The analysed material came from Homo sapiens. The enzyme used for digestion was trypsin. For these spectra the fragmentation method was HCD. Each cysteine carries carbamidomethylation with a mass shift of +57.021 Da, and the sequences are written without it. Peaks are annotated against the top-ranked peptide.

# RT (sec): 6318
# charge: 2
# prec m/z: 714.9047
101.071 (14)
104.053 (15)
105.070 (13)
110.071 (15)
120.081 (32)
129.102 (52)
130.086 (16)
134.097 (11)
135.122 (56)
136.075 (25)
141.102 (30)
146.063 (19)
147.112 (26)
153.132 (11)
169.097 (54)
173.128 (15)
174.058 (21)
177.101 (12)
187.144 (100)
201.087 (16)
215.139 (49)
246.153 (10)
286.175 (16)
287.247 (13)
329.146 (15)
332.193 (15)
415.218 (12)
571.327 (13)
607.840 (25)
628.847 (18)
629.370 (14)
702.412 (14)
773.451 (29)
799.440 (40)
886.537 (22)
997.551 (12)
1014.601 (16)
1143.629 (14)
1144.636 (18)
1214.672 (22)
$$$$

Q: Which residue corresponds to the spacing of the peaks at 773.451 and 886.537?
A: A gap of 113.086 fits leucine or isoleucine (L/I), residue mass 113.084.

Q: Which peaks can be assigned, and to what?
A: 187.144 a2 | 129.102 y1-H2O | 215.139 b2 | 773.451 y7 | 147.112 y1 | 607.840 y11++ | 886.537 y8 | 1214.672 y11 | 1144.636 y10 iso1 | 201.087 internal-AE | 130.086 y1-NH3 | 1014.601 y9 | 286.175 b3 | 329.146 internal-AEQ | 332.193 y3 | 101.071 imm. Q | 702.412 y6 | 1143.629 y10 | 415.218 b4

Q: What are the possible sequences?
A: TIAEQLAEKINAK [secure]

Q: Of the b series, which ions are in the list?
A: b2, b3 and b4.

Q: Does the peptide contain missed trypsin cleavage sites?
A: 1: after K9.

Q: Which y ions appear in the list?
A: y1, y3, y6, y7, y8, y9, y10 and y11.